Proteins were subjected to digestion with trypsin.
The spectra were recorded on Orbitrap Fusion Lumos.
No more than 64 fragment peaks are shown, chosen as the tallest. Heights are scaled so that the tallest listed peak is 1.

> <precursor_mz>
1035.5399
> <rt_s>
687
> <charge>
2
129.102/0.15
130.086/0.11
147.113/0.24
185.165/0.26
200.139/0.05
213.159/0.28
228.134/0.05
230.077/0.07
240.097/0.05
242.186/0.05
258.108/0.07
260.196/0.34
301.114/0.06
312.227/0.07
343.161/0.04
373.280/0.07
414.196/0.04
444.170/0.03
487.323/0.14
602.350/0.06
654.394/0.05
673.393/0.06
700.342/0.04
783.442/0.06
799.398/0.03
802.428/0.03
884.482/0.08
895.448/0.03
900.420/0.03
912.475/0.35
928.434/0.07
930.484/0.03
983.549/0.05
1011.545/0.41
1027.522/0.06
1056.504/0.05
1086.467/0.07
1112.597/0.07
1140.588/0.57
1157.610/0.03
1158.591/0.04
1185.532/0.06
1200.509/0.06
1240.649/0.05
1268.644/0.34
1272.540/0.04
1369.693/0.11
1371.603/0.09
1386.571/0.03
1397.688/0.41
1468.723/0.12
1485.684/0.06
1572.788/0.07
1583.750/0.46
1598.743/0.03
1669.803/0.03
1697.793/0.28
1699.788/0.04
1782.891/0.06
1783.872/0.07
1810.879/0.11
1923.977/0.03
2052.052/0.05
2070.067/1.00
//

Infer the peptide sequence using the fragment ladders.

In neutral form, the 2+ precursor at m/z 1035.5399 has a mass of 2069.065 Da.

y series, read from the C-terminus, starting from water plus a proton (19.018):
y1 147.113: +128.095 = K
y2 260.196: +113.083 = L/I
y3 373.280: +113.084 = L/I
y4 487.323: +114.043 = N
y5 602.350: +115.027 = D
y6 673.393: +71.043 = A
y7 802.428: +129.035 = E
y8 930.484: +128.056 = Q
y10 1158.591: +228.107 = possibly D + L/I, or E + V, or M + P
y 1572.788: +414.197 = residues left unassigned
Last y ion to whole peptide (MH+): 497.28 = residues left unassigned

b ions, from the N-terminus, starting at a proton (1.007):
b2 213.159: +212.152 = possibly L/I + V
b3 312.227: +99.068 = V
b 654.394: +342.167 = possibly R + W
b 912.475: +258.081 = perhaps E + E
b 1011.545: +99.070 = V
b 1140.588: +129.043 = E
b 1268.644: +128.056 = Q
b 1397.688: +129.044 = E
b 1468.723: +71.035 = A
b 1583.750: +115.027 = D
b 1697.793: +114.043 = N
b 1810.879: +113.086 = L/I
b 1923.977: +113.098 = L/I
Step from the final b ion to the whole peptide (MH+ - H2O): 128.08 = K

Given the precursor mass, the b ion at 312.227 and the y ion at 1572.788 break bonds that are 186.06 apart: possibly W, or A + D, or E + G
Given the precursor mass, the b ion at 654.394 and the y ion at 1572.788 break bonds that are 156.10 apart: R

Sequence with mass gaps: [212.152]V[186.06]R[258.081]VEQEADNLLK. L is written for L/I.

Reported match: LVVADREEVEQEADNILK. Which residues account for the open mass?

LV accounts for the 212.152 gap (calc. 212.152).
AD accounts for the 186.06 gap (calc. 186.064).
EE accounts for the 258.081 gap (calc. 258.085).
Its calculated mass is 2069.064 Da, and the precursor gives 2069.065.

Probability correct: 99%
Ions assigned:
p	2070.07
b10	1140.59
b14	1583.75
b9	1011.55
b12	1397.69
b8	912.48
y2	260.20
b11	1268.64
b2	213.16
b15	1697.79
a2	185.17
y1	147.11
y1-H2O	129.10
y4	487.32
b13	1468.72
b16	1810.88
a12	1369.69
y1-NH3	130.09
a8	884.48
y13	1572.79
b3	312.23
a10	1112.60
internal DN	230.08
y3	373.28
internal EQ	258.11
internal ADN	301.11
y6	673.39
a16	1782.89
y5	602.35
internal NI-CO	200.14
b6	654.39
internal EQ-H2O	240.10
a11	1240.65
a9	983.55
y2-H2O	242.19
internal NI	228.13
internal ADNI	414.20
y10	1158.59
internal DNI	343.16
y7	802.43
internal QEAD	444.17
y14-H2O	1669.80
y8	930.48
b8-NH3	895.45
b17	1923.98